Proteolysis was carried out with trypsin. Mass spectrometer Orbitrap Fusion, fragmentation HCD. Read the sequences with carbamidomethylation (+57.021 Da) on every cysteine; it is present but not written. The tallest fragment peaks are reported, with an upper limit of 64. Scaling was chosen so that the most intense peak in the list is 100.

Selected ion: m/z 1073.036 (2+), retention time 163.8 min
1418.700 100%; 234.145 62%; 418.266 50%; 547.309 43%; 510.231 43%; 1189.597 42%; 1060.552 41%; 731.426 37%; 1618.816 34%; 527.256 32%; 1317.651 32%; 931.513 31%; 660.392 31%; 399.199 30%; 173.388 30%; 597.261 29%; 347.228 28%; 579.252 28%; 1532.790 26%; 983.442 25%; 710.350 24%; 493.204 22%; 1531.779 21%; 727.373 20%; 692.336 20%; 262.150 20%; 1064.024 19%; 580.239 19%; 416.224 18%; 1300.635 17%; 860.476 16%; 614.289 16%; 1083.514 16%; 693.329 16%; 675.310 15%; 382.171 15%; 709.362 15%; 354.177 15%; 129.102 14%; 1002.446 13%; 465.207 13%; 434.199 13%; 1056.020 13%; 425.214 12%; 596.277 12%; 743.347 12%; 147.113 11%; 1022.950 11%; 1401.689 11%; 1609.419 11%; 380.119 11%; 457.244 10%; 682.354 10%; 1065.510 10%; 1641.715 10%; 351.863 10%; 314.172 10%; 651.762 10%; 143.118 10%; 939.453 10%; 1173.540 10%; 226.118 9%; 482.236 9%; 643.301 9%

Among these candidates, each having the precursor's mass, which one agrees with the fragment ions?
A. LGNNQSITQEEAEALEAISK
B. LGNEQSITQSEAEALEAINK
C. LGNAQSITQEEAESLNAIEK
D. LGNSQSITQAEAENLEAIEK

Candidate A: LGNNQSITQEEAEALEAISK. Matches among the b and y ions: 19 for A, 1 for B, 1 for C and 1 for D.

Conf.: near certain
Peak assignments: 129.102 [y1-H2O], 143.118 [a2], 147.113 [y1], 234.145 [y2], 314.172 [internal EAL], 347.228 [y3], 382.171 [b4-NH3], 399.199 [b4], 418.266 [y4], 510.231 [b5-NH3], 527.256 [b5], 547.309 [y5], 596.277 [b6-H2O], 597.261 [b6-NH3], 614.289 [b6], 660.392 [y6], 709.362 [b7-H2O], 710.350 [b7-NH3], 727.373 [b7], 731.426 [y7], 860.476 [y8], 931.513 [y9], 939.453 [b9-NH3], 1060.552 [y10], 1064.024 [precursor-H2O++], 1189.597 [y11], 1300.635 [y12-NH3], 1317.651 [y12], 1418.700 [y13], 1531.779 [y14], 1532.790 [y14 M+1], 1618.816 [y15]